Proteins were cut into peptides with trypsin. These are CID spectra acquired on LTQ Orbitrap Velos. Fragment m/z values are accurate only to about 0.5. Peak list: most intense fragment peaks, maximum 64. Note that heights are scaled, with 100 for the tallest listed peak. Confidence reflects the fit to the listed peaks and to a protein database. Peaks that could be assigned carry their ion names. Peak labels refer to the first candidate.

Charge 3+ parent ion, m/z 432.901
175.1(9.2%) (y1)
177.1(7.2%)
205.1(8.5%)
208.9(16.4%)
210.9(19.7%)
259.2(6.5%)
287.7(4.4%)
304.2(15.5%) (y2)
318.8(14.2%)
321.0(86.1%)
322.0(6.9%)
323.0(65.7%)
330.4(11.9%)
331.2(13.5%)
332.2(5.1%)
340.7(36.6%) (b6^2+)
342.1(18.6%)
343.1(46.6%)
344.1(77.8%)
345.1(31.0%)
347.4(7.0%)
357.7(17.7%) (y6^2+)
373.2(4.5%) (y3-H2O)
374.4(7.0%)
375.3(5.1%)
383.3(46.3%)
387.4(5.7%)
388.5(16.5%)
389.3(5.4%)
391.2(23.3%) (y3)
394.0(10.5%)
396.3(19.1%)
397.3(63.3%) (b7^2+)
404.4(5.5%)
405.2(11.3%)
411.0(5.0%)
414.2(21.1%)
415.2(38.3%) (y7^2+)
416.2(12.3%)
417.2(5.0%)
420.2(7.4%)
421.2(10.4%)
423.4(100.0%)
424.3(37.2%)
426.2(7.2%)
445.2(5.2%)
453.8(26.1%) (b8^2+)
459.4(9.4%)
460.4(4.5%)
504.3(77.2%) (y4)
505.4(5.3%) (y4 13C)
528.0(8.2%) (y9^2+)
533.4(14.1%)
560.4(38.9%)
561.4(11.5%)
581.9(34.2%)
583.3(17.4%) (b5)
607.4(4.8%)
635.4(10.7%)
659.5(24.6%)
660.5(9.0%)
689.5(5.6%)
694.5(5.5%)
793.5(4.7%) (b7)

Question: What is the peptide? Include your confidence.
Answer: NKPENPLISER
Confidence: high

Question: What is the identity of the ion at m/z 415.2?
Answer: It is y7^2+ at m/z 415.2: the last 7 residues (NPLISER), charge 2+.

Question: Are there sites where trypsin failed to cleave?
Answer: No missed cleavages.

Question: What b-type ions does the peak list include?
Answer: b5, b6, b7 and b8.

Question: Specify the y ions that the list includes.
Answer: y1, y2, y3, y4, y6, y7 and y9.